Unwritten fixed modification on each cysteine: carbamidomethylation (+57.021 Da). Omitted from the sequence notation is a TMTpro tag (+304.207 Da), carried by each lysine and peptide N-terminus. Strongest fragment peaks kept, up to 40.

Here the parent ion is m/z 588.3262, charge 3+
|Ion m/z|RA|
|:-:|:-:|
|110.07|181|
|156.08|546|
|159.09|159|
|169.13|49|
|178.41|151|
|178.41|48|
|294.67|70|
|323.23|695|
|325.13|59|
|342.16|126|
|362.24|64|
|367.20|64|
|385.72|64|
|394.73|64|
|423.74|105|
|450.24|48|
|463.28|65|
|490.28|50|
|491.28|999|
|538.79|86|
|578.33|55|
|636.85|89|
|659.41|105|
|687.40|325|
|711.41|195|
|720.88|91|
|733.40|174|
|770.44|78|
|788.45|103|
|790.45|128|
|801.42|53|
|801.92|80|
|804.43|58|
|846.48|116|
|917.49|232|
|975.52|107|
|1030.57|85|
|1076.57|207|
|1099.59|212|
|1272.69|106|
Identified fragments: 362.24 -> b1; 463.28 -> a2; 491.28 -> b2; 659.41 -> a4; 687.40 -> b4; 770.44 -> b5-H2O; 788.45 -> b5; 975.52 -> y9; 1076.57 -> y10; 1272.69 -> y12
Suggested sequence: GEPVTNLVPSM(ox)VSL (prob. 0.40)
Measured neutral mass: 1761.957 Da

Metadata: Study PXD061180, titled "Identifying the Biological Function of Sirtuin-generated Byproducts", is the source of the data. Sample: Homo sapiens. Sample conditions: strain: HCT116; material: cell lysate; extract: soluble fraction after 48-58 °C heat gradient; multiplexed treatments: water control, O-acetyl-ADP-ribose, ADP-ribose, nicotinamide, NAD, AMP (1 mM each). The peptides come from proteins digested with trypsin. The spectra come from Orbitrap Fusion Lumos, and fragmentation was by HCD.